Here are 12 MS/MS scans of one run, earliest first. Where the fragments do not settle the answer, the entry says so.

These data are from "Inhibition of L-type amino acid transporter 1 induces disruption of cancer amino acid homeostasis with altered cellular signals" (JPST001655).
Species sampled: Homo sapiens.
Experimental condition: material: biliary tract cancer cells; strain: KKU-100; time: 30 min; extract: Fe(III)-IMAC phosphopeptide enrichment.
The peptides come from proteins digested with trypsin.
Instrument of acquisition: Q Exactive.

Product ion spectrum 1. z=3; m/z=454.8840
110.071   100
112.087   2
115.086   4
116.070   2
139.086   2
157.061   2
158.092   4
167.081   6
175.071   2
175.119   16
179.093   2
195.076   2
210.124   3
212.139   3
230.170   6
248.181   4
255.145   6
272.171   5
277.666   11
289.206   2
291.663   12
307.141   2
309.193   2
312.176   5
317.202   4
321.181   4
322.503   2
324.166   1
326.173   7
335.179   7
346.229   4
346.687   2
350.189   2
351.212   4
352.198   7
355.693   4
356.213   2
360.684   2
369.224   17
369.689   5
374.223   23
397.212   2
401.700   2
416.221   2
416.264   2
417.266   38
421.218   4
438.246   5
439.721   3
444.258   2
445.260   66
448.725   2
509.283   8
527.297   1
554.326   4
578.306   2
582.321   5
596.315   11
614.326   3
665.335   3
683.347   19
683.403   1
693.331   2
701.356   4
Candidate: [TMT6plex]-SGAHSS[Phospho]ASPPR
Est. probability: 45%
Alternative assignments: [TMT6plex]-SGAHS[Phospho]SASPPR (40%); [TMT6plex]-SGAHSSAS[Phospho]PPR (10%)
The doubt is over which residue is modified.
Fragment assignments, taking the likeliest candidate: 110.07 H immonium; 112.09 R-NH3 immonium; 158.09 y1-NH3+; 175.12 y1+; 230.17 cleaved tag; 255.15 y2-NH3+; 272.17 y2+; 289.21 a1+; 291.66 b4++; 317.20 b1+; 326.17 b5-H2O++; 335.18 b5++; 346.23 a2+; 351.21 y3-H2O+; 352.20 y3-NH3+; 356.21 b2-H2O+; 369.22 y3+; 369.69 b6-H3PO4++; 374.22 b2+; 417.27 a3+; 438.25 y4-H2O+; 445.26 b3+; 448.73 b8-H3PO4++; 509.28 y5-H2O+; 527.30 y5+; 554.33 a4+; 582.32 b4+; 596.32 y6-H3PO4+; 683.35 y7-H3PO4+

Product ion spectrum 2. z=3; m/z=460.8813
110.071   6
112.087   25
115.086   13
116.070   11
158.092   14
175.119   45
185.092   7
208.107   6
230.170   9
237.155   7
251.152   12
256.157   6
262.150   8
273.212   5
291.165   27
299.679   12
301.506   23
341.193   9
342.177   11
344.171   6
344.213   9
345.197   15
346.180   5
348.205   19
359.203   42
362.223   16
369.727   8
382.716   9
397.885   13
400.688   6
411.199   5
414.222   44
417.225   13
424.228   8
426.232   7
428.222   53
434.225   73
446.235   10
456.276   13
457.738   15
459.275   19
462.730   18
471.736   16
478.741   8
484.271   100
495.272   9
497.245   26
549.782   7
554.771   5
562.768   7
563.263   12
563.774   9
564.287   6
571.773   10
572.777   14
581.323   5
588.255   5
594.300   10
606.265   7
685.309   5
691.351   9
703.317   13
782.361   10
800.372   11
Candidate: [TMT6plex]-DRPPC[Carbamidomethyl]S[Phospho]PSR
Est. probability: 99%
Fragment assignments: 112.09 R-NH3 immonium; 158.09 y1-NH3+; 175.12 y1+; 185.09 internal PS; 230.17 cleaved tag; 251.15 b2++; 262.15 y2+; 291.17 b3-NH3++; 299.68 b3++; 341.19 y3-H2O+; 342.18 y3-NH3+; 345.20 b1+; 348.21 b4++; 359.20 y3+; 428.22 b5++; 462.73 b6-H3PO4++; 484.27 b2-NH3+; 554.77 b8-H3PO4++; 581.32 b3-NH3+; 588.26 y5-H3PO4+; 685.31 y6-H3PO4+; 782.36 y7-H3PO4+

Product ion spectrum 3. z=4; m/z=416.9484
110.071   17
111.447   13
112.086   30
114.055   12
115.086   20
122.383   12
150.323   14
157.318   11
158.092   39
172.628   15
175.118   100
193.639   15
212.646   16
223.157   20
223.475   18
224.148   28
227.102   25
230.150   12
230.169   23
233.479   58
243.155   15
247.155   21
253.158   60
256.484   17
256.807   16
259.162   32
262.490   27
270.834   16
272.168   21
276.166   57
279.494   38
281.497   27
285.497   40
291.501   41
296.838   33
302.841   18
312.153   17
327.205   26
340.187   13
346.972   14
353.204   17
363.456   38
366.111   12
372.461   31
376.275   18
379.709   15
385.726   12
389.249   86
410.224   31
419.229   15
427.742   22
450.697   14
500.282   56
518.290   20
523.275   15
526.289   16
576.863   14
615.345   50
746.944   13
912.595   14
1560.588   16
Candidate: [TMT6plex]-RS[Phospho]SRSS[Phospho]PELTR
Est. probability: 35%
Alternative assignments: [TMT6plex]-RSSRS[Phospho]S[Phospho]PELTR (25%); [TMT6plex]-RSS[Phospho]RSS[Phospho]PELTR (25%); [TMT6plex]-RS[Phospho]SRS[Phospho]SPELTR (5%)
The doubt is over which residue is modified.
Fragment assignments, taking the likeliest candidate: 112.09 R-NH3 immonium; 158.09 y1-NH3+; 175.12 y1+; 193.64 b1++; 230.17 cleaved tag; 276.17 y2+; 340.19 internal PEL; 389.25 y3+; 500.28 y4-H2O+; 518.29 y4+; 615.35 y5+

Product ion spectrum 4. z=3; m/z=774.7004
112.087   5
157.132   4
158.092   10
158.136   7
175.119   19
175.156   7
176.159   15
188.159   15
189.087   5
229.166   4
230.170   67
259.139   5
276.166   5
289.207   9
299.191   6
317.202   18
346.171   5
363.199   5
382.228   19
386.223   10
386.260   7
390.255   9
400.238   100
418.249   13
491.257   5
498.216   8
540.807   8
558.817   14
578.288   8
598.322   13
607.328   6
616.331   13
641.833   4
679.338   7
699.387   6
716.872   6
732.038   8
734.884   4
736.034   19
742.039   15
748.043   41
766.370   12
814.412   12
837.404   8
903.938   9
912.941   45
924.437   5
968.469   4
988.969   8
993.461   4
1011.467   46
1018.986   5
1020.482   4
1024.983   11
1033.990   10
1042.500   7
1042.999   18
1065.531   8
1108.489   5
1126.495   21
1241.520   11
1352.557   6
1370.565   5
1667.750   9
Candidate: [TMT6plex]-ST[Phospho]PK[TMT6plex]EDDSSASTSQSTR
Est. probability: 98%
Fragment assignments: 112.09 R-NH3 immonium; 158.09 y1-NH3+; 175.12 y1+; 189.09 internal ST; 230.17 cleaved tag; 259.14 y2-NH3+; 276.17 y2+; 289.21 a1+; 317.20 b1+; 346.17 y3-NH3+; 363.20 y3+; 400.24 b2-H3PO4+; 491.26 y4+; 498.22 b2+; 578.29 y5+; 607.33 b7-H3PO4++; 679.34 y6+; 699.39 internal PK[TMT6plex]ED; 742.04 precursor-H3PO4+++; 766.37 y7+; 814.41 internal PK[TMT6plex]EDD; 837.40 y8+; 903.94 y15-H2O++; 912.94 y15++; 924.44 y9+; 993.46 y10-H2O+; 1011.47 y10+; 1108.49 y11-H2O+; 1126.50 y11+; 1241.52 y12+; 1352.56 y13-H2O+; 1370.57 y13+

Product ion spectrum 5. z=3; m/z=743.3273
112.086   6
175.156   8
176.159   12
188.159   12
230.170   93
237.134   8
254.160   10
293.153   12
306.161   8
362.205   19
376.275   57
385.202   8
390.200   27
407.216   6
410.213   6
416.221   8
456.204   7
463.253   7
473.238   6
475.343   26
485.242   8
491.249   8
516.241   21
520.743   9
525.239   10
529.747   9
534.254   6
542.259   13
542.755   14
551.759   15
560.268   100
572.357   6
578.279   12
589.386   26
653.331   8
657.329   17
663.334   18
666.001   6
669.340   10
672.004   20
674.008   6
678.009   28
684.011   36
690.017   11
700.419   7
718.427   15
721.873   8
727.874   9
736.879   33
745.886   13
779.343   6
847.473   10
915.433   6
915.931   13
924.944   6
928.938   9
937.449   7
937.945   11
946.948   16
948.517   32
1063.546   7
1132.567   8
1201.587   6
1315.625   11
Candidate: [TMT6plex]-C[Carbamidomethyl]TS[Phospho]PRSS[Phospho]DTEENVK[TMT6plex]
Est. probability: 60%
Alternative assignments: [TMT6plex]-C[Carbamidomethyl]TS[Phospho]PRS[Phospho]SDTEENVK[TMT6plex] (25%); [TMT6plex]-C[Carbamidomethyl]TS[Phospho]PRSSDT[Phospho]EENVK[TMT6plex] (5%)
The doubt is over which residue is modified.
Fragment assignments, taking the likeliest candidate: 112.09 R-NH3 immonium; 230.17 cleaved tag; 254.16 internal PR; 362.21 a1+; 376.28 y1+; 390.20 b1+; 407.22 b5-H3PO4++; 456.20 b5++; 463.25 a2+; 473.24 b2-H2O+; 475.34 y2+; 491.25 b2+; 560.27 b3-H3PO4+; 572.36 y3-NH3+; 589.39 y3+; 700.42 y4-H2O+; 718.43 y4+; 736.88 y11-H3PO4++; 847.47 y5+; 948.52 y6+; 1063.55 y7+; 1132.57 y8-H3PO4+

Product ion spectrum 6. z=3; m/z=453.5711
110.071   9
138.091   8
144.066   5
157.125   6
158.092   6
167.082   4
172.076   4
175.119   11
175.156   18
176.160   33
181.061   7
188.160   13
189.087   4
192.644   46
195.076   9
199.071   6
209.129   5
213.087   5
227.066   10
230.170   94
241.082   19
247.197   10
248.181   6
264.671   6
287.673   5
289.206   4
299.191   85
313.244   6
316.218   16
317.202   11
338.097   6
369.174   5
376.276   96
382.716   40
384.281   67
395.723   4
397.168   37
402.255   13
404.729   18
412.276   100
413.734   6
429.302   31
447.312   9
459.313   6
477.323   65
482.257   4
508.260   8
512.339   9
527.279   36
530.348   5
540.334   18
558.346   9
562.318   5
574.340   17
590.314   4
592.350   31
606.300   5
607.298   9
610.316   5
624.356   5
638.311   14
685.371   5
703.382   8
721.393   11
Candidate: [TMT6plex]-S[Phospho]IQEDTK[TMT6plex]
Est. probability: 99%
Fragment assignments: 230.17 cleaved tag; 287.67 y3-H2O++; 369.17 a1+; 376.28 y1+; 397.17 b1+; 412.28 b2-H3PO4+; 459.31 y2-H2O+; 477.32 y2+; 482.26 a2+; 540.33 b3-H3PO4+; 574.34 y3-H2O+; 592.35 y3+; 610.32 a3+; 638.31 b3+; 703.38 y4-H2O+; 721.39 y4+

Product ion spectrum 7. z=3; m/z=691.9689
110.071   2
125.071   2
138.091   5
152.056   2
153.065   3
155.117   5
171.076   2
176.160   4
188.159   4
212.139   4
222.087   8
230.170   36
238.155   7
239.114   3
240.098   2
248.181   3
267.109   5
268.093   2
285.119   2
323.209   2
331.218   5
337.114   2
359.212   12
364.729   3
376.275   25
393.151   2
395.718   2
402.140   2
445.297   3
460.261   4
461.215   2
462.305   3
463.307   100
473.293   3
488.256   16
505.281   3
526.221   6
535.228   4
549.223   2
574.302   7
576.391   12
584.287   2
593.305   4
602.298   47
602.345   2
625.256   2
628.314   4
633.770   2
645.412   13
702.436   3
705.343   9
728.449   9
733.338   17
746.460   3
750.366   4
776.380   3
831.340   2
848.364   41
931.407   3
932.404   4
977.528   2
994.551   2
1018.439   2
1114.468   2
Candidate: [TMT6plex]-EENMDTS[Phospho]NTS[Phospho]ISK[TMT6plex]
Est. probability: 70%
Alternative assignments: [TMT6plex]-EENMDT[Phospho]SNTS[Phospho]ISK[TMT6plex] (25%)
The doubt is over which residue is modified.
Fragment assignments, taking the likeliest candidate: 230.17 cleaved tag; 323.21 y4-H3PO4++; 331.22 a1+; 359.21 b1+; 376.28 y1+; 445.30 y2-H2O+; 460.26 a2+; 463.31 y2+; 488.26 b2+; 574.30 a3+; 576.39 y3+; 584.29 b3-H2O+; 602.30 b3+; 645.41 y4-H3PO4+; 705.34 a4+; 733.34 b4+; 746.46 y5-H3PO4+; 831.34 b5-NH3+; 848.36 b5+; 931.41 b6-H2O+; 1018.44 b7-H3PO4+

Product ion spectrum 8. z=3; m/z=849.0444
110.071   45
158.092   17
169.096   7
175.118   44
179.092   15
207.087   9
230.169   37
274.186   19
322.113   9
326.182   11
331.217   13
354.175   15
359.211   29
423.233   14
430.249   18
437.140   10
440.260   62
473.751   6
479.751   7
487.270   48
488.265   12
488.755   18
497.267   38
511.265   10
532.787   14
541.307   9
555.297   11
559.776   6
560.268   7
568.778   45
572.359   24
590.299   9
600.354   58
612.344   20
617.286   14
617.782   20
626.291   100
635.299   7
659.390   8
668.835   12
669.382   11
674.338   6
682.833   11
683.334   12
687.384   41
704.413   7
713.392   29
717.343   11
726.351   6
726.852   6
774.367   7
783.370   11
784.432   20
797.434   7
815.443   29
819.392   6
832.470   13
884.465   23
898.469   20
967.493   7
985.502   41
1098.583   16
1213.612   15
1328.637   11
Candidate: [TMT6plex]-EAGLSQS[Phospho]HDDLSNATATPS[Phospho]VR
Est. probability: 95%
Fragment assignments: 110.07 H immonium; 158.09 y1-NH3+; 175.12 y1+; 230.17 cleaved tag; 274.19 y2+; 331.22 a1+; 359.21 b1+; 430.25 b2+; 437.14 internal ATPS[Phospho]; 440.26 y4-H3PO4+; 487.27 b3+; 511.27 b8-H3PO4++; 541.31 y5-H3PO4+; 568.78 b9-H3PO4++; 572.36 a4+; 600.35 b4+; 612.34 y6-H3PO4+; 626.29 b10-H3PO4++; 659.39 a5+; 682.83 b11-H3PO4++; 683.33 b11-H3PO4++ isotope; 687.38 b5+; 713.39 y7-H3PO4+; 726.35 b12-H3PO4++; 726.85 b12-H3PO4++ isotope; 783.37 b13-H3PO4++; 784.43 y8-H3PO4+; 797.43 b6-H2O+; 815.44 b6+; 884.47 b7-H3PO4+; 898.47 y9-H3PO4+; 985.50 y10-H3PO4+; 1098.58 y11-H3PO4+; 1213.61 y12-H3PO4+; 1328.64 y13-H3PO4+

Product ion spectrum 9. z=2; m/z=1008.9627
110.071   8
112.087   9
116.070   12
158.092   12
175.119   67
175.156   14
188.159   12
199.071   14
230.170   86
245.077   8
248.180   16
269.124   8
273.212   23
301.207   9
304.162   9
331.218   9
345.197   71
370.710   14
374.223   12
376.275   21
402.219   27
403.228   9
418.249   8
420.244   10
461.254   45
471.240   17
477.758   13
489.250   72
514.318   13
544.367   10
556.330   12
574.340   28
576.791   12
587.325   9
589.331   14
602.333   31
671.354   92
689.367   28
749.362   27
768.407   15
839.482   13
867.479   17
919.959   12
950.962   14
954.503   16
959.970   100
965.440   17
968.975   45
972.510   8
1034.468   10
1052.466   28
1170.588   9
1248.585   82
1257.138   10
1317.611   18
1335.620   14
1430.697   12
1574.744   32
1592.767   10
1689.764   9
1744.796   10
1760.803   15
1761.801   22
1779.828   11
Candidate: [TMT6plex]-DGSIS[Phospho]PVSSEC[Carbamidomethyl]SVVER
Est. probability: 98%
Fragment assignments: 112.09 R-NH3 immonium; 158.09 y1-NH3+; 175.12 y1+; 230.17 cleaved tag; 304.16 y2+; 345.20 b1+; 374.22 a2+; 402.22 b2+; 403.23 y3+; 461.25 a3+; 471.24 b3-H2O+; 489.25 b3+; 574.34 a4+; 589.33 y5+; 602.33 b4+; 671.35 b5-H3PO4+; 749.36 y6+; 768.41 b6-H3PO4+; 867.48 b7-H3PO4+; 954.50 b8-H3PO4+; 959.97 precursor-H3PO4++; 1034.47 b8-H2O+; 1170.59 b10-H3PO4+; 1248.59 y11+; 1317.61 y12-H3PO4+; 1430.70 y13-H3PO4+; 1574.74 y15-H3PO4+

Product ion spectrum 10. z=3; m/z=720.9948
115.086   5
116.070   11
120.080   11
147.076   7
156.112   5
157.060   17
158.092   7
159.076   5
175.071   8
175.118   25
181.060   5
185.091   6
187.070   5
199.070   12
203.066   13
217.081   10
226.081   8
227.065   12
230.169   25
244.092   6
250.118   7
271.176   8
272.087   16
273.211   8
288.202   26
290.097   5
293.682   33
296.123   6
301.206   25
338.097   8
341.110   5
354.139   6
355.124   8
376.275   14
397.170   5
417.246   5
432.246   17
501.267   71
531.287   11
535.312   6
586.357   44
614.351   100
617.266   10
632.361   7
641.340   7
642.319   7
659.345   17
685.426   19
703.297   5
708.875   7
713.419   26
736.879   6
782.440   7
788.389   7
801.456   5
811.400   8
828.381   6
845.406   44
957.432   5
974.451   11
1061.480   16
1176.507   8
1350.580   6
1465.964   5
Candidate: [TMT6plex]-AMS[Phospho]LVSSDSEGEQNELR
Est. probability: 99%
Fragment assignments: 147.08 internal SS-CO; 157.06 internal SS-H2O; 158.09 y1-NH3+; 159.08 internal EG-CO; 175.07 internal SS; 175.12 y1+; 187.07 internal EG; 199.07 internal SE-H2O; 203.07 internal SD; 217.08 internal SE; 226.08 internal NE-H2O; 230.17 cleaved tag; 244.09 internal NE; 271.18 y2-NH3+; 272.09 internal SSD-H2O; 273.21 a1+; 288.20 y2+; 290.10 internal SSD; 301.21 b1+; 417.25 y3+; 432.25 b2+; 501.27 b3-H3PO4+; 531.29 y4+; 614.35 b4-H3PO4+; 641.34 y5-H2O+; 642.32 y5-NH3+; 659.35 y5+; 713.42 b5-H3PO4+; 788.39 y6+; 811.40 b5+; 828.38 y7-NH3+; 845.41 y7+; 957.43 y8-NH3+; 974.45 y8+; 1061.48 y9+; 1176.51 y10+; 1350.58 y12+

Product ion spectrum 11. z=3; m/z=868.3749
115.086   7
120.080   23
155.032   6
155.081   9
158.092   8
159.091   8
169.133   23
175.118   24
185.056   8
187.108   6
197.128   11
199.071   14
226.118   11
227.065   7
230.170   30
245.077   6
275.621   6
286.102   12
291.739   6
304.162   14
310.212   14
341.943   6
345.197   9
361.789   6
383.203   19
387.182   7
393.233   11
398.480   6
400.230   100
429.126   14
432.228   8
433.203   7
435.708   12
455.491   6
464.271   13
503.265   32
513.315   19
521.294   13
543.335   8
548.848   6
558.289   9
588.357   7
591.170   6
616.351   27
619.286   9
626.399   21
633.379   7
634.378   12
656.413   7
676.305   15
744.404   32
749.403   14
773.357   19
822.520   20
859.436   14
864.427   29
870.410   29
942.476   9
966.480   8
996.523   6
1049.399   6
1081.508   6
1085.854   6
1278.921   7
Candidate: [TMT6plex]-YAGLDDTDS[Phospho]EDELPPGWEER
Est. probability: 70%
Alternative assignments: [TMT6plex]-YAGLDDT[Phospho]DSEDELPPGWEER (30%)
The doubt is over which residue is modified.
Fragment assignments, taking the likeliest candidate: 158.09 y1-NH3+; 159.09 W immonium; 175.12 y1+; 230.17 cleaved tag; 304.16 y2+; 387.18 y6++; 393.23 b1+; 433.20 y3+; 435.71 y7++; 464.27 b2+; 521.29 b3+; 619.29 y4+; 634.38 b4+; 676.31 y5+; 749.40 b5+; 773.36 y6+; 864.43 b6+; 870.41 y7+

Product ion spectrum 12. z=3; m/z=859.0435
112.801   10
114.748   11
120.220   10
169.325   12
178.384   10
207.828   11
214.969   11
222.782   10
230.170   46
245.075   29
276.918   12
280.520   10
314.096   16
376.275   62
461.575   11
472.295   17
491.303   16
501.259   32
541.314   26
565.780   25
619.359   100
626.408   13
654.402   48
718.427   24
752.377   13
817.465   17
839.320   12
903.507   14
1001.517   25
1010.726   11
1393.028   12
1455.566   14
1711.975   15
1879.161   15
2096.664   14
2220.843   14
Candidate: [TMT6plex]-LES[Phospho]LYSDEEDES[Phospho]AVGADK[TMT6plex]
Est. probability: 50%
Alternative assignments: [TMT6plex]-LES[Phospho]LYS[Phospho]DEEDESAVGADK[TMT6plex] (40%)
The doubt is over which residue is modified.
Fragment assignments, taking the likeliest candidate: 230.17 cleaved tag; 245.08 internal DE; 376.28 y1+; 472.30 b2+; 491.30 y2+; 541.31 b3-H3PO4+; 619.36 y4+; 654.40 b4-H3PO4+; 718.43 y5+; 752.38 b4+; 817.47 b5-H3PO4+